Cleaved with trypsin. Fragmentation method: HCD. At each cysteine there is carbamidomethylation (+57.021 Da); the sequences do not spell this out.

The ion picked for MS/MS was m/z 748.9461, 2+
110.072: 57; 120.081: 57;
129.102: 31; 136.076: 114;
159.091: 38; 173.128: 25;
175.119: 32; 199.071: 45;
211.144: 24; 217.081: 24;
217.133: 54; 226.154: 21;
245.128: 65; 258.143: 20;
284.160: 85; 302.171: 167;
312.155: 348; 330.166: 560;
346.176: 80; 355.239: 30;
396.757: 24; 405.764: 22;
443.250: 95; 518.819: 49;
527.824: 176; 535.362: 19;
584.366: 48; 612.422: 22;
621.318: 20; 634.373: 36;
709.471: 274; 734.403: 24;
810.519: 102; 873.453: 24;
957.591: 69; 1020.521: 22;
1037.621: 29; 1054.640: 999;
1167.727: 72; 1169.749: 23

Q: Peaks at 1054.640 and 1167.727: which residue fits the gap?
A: Taking the difference yields 113.087, in agreement with leucine or isoleucine (L/I), residue mass 113.084.

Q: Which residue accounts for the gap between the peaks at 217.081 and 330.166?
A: The residue mass of leucine or isoleucine (L/I) is 113.084, which matches the gap of 113.085.

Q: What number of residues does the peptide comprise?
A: 13 residues.

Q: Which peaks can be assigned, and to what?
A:
ion	m/z
y1 +R	175.119
y5	612.422
y6 +P	709.471
y6(2+)	355.239
y7 +T	810.519
y7(2+)	405.764
y8 +F	957.591
y9 +P	1054.640
y9(2+)	527.824
y10 +L	1167.727
y10(2+)	584.366
b2 +[Acetyl]-SS	217.081
b3 +I	330.166
b4 +L	443.250
y7-H2O(2+)	396.757
y9-NH3	1037.621
y9-H2O(2+)	518.819
b2-H2O	199.071
b3-H2O	312.155
a3	302.171
int. LP	211.144
int. PF-CO	217.133
int. PF	245.128
int. PFT	346.176
int. PPIVK	535.362
immonium F	120.081

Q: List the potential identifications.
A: [Acetyl]-SSILPFTPPIVKR (very strong)